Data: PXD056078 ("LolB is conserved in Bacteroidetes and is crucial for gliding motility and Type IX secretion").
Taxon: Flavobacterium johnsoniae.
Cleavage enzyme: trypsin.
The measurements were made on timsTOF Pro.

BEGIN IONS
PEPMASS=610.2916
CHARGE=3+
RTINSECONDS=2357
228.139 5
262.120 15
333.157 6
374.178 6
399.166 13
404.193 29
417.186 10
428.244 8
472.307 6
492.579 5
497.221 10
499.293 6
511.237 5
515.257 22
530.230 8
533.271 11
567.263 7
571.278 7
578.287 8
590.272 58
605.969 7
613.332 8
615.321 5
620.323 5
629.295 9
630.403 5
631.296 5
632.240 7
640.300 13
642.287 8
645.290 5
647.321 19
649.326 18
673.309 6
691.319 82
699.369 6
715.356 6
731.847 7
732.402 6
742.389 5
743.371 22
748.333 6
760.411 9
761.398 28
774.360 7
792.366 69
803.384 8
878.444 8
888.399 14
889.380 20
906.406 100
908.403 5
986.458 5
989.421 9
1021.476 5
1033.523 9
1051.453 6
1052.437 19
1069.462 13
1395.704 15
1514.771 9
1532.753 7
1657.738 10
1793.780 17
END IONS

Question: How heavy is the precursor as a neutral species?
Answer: Subtract 1.00728 from the m/z and multiply the result by 3: 1827.853 Da.

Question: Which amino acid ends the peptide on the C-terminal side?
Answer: Residue: arginine (R).

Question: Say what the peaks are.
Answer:
262.120,b2
333.157,b3
404.193,y3
515.257,b5-H2O
533.271,b5
590.272,y4
629.295,b6-H2O
640.300,y10-NH3(2+)
647.321,b6
673.309,y5-H2O
691.319,y5
732.402,a7
742.389,b7-H2O
743.371,b7-NH3
760.411,b7
774.360,y6-H2O
792.366,y6
888.399,y7-H2O
889.380,y7-NH3
906.406,y7
1051.453,y8-H2O
1052.437,y8-NH3
1069.462,y8

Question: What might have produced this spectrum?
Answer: FNATVNLYNTTWNDR
Certainty: near certain

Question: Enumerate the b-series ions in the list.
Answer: b2, b3, b5, b6 and b7.